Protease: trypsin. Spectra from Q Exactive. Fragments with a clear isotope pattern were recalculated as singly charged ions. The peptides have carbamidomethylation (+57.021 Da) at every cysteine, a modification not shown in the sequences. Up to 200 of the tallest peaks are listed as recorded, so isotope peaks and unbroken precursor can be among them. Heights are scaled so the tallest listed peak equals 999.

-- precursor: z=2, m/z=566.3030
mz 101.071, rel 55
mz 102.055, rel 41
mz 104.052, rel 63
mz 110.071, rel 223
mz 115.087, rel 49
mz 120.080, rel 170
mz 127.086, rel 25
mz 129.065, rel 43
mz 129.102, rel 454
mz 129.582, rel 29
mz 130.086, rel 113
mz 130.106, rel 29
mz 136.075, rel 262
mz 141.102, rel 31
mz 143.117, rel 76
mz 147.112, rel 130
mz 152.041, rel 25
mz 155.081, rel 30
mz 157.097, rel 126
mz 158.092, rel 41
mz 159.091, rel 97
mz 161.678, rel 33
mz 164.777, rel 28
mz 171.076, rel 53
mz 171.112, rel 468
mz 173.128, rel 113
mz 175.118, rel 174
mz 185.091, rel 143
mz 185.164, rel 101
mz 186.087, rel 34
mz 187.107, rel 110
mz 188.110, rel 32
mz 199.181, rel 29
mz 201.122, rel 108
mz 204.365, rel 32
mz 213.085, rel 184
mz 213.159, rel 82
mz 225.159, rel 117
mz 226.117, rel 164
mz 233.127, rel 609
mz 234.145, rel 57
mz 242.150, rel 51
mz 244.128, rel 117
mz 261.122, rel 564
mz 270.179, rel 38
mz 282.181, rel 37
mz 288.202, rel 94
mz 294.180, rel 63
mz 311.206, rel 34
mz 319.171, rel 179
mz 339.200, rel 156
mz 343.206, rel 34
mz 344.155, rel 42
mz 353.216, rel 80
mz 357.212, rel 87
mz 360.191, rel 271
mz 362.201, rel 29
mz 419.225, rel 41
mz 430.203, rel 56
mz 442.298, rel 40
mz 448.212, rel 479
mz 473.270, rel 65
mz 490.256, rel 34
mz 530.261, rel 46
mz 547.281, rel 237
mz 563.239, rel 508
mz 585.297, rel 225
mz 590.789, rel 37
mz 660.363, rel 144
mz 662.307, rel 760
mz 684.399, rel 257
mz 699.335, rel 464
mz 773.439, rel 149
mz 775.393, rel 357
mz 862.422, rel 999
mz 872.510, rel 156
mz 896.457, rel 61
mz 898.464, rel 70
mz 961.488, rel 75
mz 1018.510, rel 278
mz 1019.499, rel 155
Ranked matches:
  IGVSLVDESGR 99%
Elemental formula: C47H82N14O18 | Calculated monoisotopic mass: 1130.5932 Da | Explained intensity: 50%
Peaks accounted for: 102.055 = imm. E; 129.102 = internal GV-CO; 130.106 = internal GV-CO+i; 143.117 = a2; 157.097 = internal GV; 158.092 = y1-NH3; 171.112 = b2; 173.128 = internal SL-CO; 175.118 = y1; 185.164 = internal LV-CO; 187.107 = internal VS; 188.110 = internal VS+i; 201.122 = internal SL; 213.159 = internal LV; 226.117 = internal GVS-H2O; 244.128 = internal GVS; 270.179 = b3; 319.171 = y3; 339.200 = b4-H2O; 357.212 = b4; 430.203 = y4-H2O; 448.212 = y4; 563.239 = y5; 662.307 = y6; 775.393 = y7; 862.422 = y8; 961.488 = y9; 1018.510 = y10